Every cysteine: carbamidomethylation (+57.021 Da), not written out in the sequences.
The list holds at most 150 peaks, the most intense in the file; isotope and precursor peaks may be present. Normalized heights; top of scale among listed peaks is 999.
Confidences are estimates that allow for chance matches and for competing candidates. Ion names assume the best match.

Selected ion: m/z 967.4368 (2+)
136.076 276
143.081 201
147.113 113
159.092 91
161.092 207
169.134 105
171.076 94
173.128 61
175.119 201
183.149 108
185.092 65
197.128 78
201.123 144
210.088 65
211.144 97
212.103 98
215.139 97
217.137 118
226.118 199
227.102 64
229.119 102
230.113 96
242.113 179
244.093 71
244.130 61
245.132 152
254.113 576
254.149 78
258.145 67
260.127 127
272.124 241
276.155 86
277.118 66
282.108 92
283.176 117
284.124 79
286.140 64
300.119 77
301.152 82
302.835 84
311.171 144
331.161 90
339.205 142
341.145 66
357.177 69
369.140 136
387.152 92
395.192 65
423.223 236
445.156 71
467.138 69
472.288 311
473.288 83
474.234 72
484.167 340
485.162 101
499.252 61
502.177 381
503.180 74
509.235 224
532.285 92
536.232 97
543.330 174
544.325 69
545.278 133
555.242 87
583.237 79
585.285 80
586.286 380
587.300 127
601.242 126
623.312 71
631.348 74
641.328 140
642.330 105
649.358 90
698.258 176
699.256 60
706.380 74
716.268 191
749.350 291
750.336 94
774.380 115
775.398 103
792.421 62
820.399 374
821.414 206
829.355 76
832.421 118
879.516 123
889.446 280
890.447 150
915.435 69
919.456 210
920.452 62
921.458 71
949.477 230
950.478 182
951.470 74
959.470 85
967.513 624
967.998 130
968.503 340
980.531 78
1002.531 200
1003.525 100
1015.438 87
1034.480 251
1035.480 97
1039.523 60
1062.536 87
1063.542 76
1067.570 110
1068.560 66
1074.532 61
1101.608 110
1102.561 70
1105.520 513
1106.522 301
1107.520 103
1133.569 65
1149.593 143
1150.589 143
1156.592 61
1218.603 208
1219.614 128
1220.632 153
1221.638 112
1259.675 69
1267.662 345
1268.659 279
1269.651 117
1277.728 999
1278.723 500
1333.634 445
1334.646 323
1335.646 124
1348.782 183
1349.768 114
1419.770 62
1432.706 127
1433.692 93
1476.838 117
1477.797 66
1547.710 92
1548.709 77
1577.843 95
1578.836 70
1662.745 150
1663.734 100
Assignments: 147.113 y1, 276.155 y2, 423.223 y3, 586.286 y4, 749.350 y5, 919.456 y7, 1034.480 y8, 1105.520 y9, 1218.603 y10, 1333.634 y11, 1432.706 y12, 1547.710 y13, 1662.745 y14, 272.124 b2, 387.152 b3, 502.177 b4, 601.242 b5, 716.268 b6, 829.355 b7, 258.145 y2-H2O, 509.235 y8-NH3 2+, 254.113 b2-H2O, 369.140 b3-H2O, 484.167 b4-H2O, 583.237 b5-H2O, 698.258 b6-H2O, 244.130 a2, 201.123 int(DI-CO), 229.119 int(DI), 244.093 int(QD), 277.118 int(FE), 286.140 int(ADV), 357.177 int(ADVA), 445.156 int(DDVD), 136.076 Y immonium, 503.180 b4 iso1, 699.256 b6-H2O iso1, 920.452 y7 iso1, 921.458 y7 iso2, 1035.480 y8 iso1, 1106.522 y9 iso1, 1107.520 y9 iso2, 1219.614 y10 iso1, 1334.646 y11 iso1, 1335.646 y11 iso2, 1548.709 y13 iso1, 1663.734 y14 iso1
Best match: [+42.0106]-TQDDVDIADVAYYFEK (75%)
Observed mass: 1932.859 Da

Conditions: Organism(s): Mus musculus. Sample details: strain: C57BL/6; material: jejunum enterocytes. Peptides were generated by digestion with trypsin. The method of fragmentation was HCD.